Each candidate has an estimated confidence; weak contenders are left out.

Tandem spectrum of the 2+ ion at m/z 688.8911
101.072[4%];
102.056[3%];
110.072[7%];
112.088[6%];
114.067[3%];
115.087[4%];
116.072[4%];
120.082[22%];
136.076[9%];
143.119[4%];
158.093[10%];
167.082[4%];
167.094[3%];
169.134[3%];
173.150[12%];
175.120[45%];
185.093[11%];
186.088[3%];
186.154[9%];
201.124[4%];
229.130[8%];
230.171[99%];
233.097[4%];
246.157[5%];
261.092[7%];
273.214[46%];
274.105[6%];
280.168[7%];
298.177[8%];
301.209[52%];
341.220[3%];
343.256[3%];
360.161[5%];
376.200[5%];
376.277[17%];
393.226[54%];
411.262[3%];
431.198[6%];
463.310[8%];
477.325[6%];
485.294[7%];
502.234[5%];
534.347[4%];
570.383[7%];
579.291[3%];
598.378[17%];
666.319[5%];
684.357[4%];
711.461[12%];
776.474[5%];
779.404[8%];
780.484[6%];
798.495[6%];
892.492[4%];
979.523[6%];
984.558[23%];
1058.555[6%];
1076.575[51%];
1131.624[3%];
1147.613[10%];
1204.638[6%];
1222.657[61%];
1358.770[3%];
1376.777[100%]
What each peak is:
* 175.120 = y1 +R
* 246.157 = y2 +A
* 393.226 = y3 +F
* 579.291 = y5 +AD
* 666.319 = y6 +S
* 779.404 = y7 +L
* 892.492 = y8 +I
* 979.523 = y9 +S
* 1076.575 = y10 +P
* 301.209 = b1 +(tmt)-A
* 485.294 = b3 +PS
* 598.378 = b4 +I
* 711.461 = b5 +L
* 798.495 = b6 +S
* 984.558 = b8 +AD
* 1131.624 = b9 +F
* 158.093 = y1-NH3
* 229.130 = y2-NH3
* 376.200 = y3-NH3
* 780.484 = b6-H2O
* 273.214 = a1
* 570.383 = a4
* 1376.777 = precursor
* 167.082 = PS-H2O internal
* 185.093 = PS internal
* 201.124 = SI internal
* 274.105 = SAD internal
* 280.168 = PSI-H2O internal
* 298.177 = PSI internal
* 411.262 = PSIL internal
* 112.088 = imm(R-NH3)
* 120.082 = imm(F)
* 230.171 = tag ion
Best candidate: (tmt)-APSILSADFAR (confidence 0.99)
Calculated mass: 1375.7663 Da
Share of listed intensity explained: 74%
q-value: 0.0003
Specificity: one end was not made by the enzyme
Residues whose order the peaks leave open: A7-D8

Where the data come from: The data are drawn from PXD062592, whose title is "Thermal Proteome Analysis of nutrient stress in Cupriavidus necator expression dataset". Organism of origin: Cupriavidus necator H16. Conditions of this sample: strain: H16; material: cells. Cleavage enzyme: trypsin. The measurements were made on Q Exactive. Where isotope peaks gave a fragment's charge, it was converted to its singly charged m/z.